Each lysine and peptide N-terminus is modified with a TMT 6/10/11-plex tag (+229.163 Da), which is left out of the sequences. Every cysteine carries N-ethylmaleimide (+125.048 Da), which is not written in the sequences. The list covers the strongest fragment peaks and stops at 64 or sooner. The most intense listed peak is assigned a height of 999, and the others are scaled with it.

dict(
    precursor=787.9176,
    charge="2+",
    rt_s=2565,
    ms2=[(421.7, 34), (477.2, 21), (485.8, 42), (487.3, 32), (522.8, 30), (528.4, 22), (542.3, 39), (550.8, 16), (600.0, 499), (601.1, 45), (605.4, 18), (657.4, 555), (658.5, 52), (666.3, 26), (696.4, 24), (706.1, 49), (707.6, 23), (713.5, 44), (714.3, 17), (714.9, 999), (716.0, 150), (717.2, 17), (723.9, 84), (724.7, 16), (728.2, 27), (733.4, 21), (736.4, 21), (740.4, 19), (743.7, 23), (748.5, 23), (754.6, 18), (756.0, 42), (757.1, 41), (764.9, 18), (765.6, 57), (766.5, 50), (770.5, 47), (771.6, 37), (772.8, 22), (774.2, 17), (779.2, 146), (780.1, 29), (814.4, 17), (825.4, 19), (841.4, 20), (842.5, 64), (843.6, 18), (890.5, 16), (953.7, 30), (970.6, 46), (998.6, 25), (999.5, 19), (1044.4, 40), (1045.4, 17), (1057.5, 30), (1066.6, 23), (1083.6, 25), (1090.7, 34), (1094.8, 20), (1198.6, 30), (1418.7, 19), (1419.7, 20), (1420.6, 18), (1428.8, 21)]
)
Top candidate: RTLLEQLDDDQ (0.99)
Molecular formula: C63[13C]4H112N17[15N]O25
Theoretical neutral mass: 1573.8151 Da
Intensity explained: 60%
Taxon: Mus musculus
Residues the ladder does not order: R1-T2
Fragment annotation: b10²⁺ (714.9), b9²⁺ (657.4), b8²⁺ (600.0), b5 (842.5), b6 (970.6), b4 (713.5), b2 (487.3), b6-NH3 (953.7), b8 (1198.6), b7 (1083.6), b4-NH3 (696.4), b7-NH3 (1066.6), b10 (1428.8), y6 (733.4), b5 13C (843.6)

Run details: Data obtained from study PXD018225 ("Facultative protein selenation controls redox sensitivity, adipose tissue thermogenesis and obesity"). This sample is of Mus musculus origin. The study developed a mass spectrometric method to detect selenium incorporated into proteins in place of sulfur, focusing on thermogenic adipose tissue in mice. It examined facultative selenocysteine incorporation at cysteine sites such as UCP1 C253 and the effect of dietary selenium supplementation. Proteins were digested with trypsin. Spectra were acquired by CID fragmentation; the instrument was LTQ Orbitrap Velos. MS2 resolution: low (0.5 m/z tolerance).